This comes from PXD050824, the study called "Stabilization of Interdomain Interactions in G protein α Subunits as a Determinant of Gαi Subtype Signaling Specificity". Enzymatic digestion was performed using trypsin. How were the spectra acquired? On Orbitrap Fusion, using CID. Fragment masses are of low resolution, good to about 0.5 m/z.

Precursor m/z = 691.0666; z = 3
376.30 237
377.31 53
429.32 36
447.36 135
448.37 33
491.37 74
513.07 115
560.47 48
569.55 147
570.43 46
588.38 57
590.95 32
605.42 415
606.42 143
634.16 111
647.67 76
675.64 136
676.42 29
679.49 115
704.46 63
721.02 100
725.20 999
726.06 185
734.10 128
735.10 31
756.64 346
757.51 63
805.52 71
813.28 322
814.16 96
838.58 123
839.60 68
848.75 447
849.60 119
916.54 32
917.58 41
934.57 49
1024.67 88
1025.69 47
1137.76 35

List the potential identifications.
[TMT6plex]-VPELGLWLETVNDK[TMT6plex]
Confidence: 99%

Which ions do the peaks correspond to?
m/z 376.30: y1
m/z 491.37: y2
m/z 605.42: y3
m/z 704.46: y4
m/z 805.52: y5
m/z 934.57: y6
m/z 838.58: b6
m/z 1024.67: b7
m/z 513.07: b7^2+
m/z 1137.76: b8
m/z 569.55: b8^2+
m/z 634.16: b9^2+
m/z 734.10: b11^2+
m/z 848.75: b13^2+
m/z 588.38: y3-NH3
m/z 916.54: y6-H2O
m/z 917.58: y6-NH3
m/z 560.47: b8-H2O^2+
m/z 675.64: b10-H2O^2+
m/z 725.20: b11-H2O^2+
m/z 377.31: y1 isotope
m/z 606.42: y3 isotope
m/z 1025.69: b7 isotope

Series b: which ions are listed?
b6, b7, b8, b9, b11 and b13.